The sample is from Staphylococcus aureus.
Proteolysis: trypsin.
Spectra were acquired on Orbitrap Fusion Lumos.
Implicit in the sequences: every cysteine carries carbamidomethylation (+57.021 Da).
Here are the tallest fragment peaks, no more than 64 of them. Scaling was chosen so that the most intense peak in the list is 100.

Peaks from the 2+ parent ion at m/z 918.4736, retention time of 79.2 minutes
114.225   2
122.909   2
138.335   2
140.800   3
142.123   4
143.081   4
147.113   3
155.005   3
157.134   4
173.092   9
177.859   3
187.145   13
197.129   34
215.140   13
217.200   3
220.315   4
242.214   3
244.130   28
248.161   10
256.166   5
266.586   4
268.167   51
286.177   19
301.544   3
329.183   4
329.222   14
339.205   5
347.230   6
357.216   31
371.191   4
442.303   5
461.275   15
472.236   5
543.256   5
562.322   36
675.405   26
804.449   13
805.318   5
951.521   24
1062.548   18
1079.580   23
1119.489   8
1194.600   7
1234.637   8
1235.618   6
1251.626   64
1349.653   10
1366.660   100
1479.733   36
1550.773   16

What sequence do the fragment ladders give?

The precursor m/z of 918.4736 at charge 2+ translates to a neutral mass of 1834.933 Da.

y-ion series, C-terminus onward, starting at 19.018 (water plus a proton):
y1 147.113: +128.095 = K
y2 248.161: +101.048 = T
y3 347.230: +99.069 = V
y4 461.275: +114.045 = N
y5 562.322: +101.047 = T
y6 675.405: +113.083 = L/I
y7 804.449: +129.044 = E
y8 951.521: +147.072 = F
y9 1079.580: +128.059 = Q
y10 1194.600: +115.020 = D
y11 1251.626: +57.026 = G
y12 1366.660: +115.034 = D
y13 1479.733: +113.073 = L/I
y14 1550.773: +71.040 = A
Going from the last y ion to the whole peptide (MH+): 285.17 = tentatively V + W, order unknown

b series, read from the N-terminus, starting from a proton (1.007):
b2 215.140: +214.133 = tentatively L/I + T, order unknown
b3 286.177: +71.037 = A
b4 357.216: +71.039 = A

What the steps support is (214.133 Da)AALDGDQFELTNVTK; they leave the rest open. Read L as L or I.

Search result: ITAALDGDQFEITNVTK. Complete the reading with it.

- IT: calculated 214.132, observed 214.133
The peptide's calculated mass is 1834.931 Da.

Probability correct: 0.99
Peak assignments:
y12	1366.660
y11	1251.626
b3-H2O	268.167
y5	562.322
y13	1479.733
b2-H2O	197.129
b4	357.216
TAA internal	244.130
y6	675.405
y8	951.521
y9	1079.580
b3	286.177
y9-NH3	1062.548
y14	1550.773
y4	461.275
y3-H2O	329.222
y7	804.449
b2	215.140
a2	187.145
y2	248.161
TA internal	173.092
y10	1194.600
y3	347.230
b4-H2O	339.205
AAL internal	256.166
AA internal	143.081
ITN internal	329.183
AALD internal	371.191
y1	147.113